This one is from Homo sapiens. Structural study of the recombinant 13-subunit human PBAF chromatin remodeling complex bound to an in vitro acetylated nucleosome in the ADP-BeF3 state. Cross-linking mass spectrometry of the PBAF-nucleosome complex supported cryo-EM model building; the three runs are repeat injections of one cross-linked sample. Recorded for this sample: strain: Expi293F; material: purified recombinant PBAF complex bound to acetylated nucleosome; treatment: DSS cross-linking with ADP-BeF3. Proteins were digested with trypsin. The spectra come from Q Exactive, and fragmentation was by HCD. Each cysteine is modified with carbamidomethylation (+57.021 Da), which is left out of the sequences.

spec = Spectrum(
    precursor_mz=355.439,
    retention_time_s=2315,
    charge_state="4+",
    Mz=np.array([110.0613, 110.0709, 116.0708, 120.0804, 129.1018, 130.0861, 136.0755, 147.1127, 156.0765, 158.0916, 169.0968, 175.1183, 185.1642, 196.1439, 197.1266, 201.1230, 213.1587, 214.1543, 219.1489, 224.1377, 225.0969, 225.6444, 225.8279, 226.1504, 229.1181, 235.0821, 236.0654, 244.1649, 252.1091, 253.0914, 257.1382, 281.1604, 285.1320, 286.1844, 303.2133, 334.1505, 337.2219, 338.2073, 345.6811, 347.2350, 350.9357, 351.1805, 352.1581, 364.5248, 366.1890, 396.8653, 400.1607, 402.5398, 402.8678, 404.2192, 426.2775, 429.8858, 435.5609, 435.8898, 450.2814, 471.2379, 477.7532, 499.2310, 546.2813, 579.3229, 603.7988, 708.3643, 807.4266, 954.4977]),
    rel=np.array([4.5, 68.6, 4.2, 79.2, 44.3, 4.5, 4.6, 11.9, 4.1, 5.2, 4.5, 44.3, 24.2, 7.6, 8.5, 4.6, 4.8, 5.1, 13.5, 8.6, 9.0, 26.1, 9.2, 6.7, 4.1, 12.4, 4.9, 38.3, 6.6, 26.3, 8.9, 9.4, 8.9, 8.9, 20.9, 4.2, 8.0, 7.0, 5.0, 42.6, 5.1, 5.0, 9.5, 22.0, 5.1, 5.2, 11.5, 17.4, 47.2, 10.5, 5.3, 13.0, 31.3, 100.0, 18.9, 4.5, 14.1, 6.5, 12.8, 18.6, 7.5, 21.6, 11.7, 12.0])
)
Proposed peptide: LVN[Deamidated]HFVEEFKR
Confidence in the match: very high, 98%
Chemical formula: C66H99N17O18; Intensity explained: 67%; Cleavages seen: 10 of 10; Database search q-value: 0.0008; From protein: Heat shock 70 kDa protein 1A (HSPA1A, P0DMV8); Position in protein: 237-247
Assignments: 175.1183 (y(1)+), 303.2133 (y(2)+), 450.2814 (y(3)+), 225.6444 (y(3)++), 579.3229 (y(4)+), 708.3643 (y(5)+), 807.4266 (y(6)+), 404.2192 (y(6)++), 954.4977 (y(7)+), 477.7532 (y(7)++), 546.2813 (y(8)++), 364.5248 (y(8)+++), 603.7988 (y(9)++), 402.8678 (y(9)+++), 435.8898 (y(10)+++), 213.1587 (b(2)+), 158.0916 (y(1)-NH3+), 286.1844 (y(2)-NH3+), 281.1604 (y(4)-H2O++), 345.6811 (y(5)-H2O++), 185.1642 (a(2)+), 350.9357 (prec-H2O++++), 351.1805 (prec-NH3++++), 201.1230 (VE-CO internal), 225.0969 (N[Deamidated]H-CO internal), 229.1181 (VE internal), 253.0914 (N[Deamidated]H internal), 257.1382 (HF-CO internal), 285.1320 (HF internal), 352.1581 (VN[Deamidated]H internal), 400.1607 (N[Deamidated]HF internal), 499.2310 (VN[Deamidated]HF internal), 110.0709 (immonium H), 120.0804 (immonium F)